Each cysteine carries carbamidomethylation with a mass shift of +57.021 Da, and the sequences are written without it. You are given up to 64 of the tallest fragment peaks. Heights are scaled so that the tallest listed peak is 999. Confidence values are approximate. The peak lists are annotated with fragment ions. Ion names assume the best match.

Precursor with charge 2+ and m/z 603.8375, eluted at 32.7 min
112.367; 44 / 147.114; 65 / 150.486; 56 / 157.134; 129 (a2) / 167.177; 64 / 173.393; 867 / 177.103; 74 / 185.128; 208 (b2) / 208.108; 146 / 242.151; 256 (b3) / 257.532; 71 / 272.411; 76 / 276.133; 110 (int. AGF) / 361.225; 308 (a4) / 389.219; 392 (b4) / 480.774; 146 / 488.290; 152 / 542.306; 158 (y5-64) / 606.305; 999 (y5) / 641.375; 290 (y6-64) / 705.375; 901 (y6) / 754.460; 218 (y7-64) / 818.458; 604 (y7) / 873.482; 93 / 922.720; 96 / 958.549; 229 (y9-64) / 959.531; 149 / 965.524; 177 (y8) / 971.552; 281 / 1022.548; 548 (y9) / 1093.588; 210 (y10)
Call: IAGFLVGQVM[Oxidation]R
Match probability: 99%
Other contenders: none found
Calculated monoisotopic mass: 1205.6591 Da
Precursor error: +1.1 ppm
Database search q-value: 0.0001
Protein: Aspartyl/glutamyl-tRNA(Asn/Gln) amidotransferase subunit B (gatB, A0A0D8FYL8)
Residues: 450-460
Taxon: Ferrimicrobium acidiphilum

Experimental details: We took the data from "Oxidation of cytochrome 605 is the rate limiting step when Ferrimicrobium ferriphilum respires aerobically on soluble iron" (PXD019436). Species sampled: Ferrimicrobium acidiphilum DSM 19497. Sample details: run type: fraction series; strain: DSM 19497; material: cells; fraction: basic reverse phase fraction 06. For digestion, trypsin was used. Spectra were acquired by HCD fragmentation; the instrument was Orbitrap Fusion.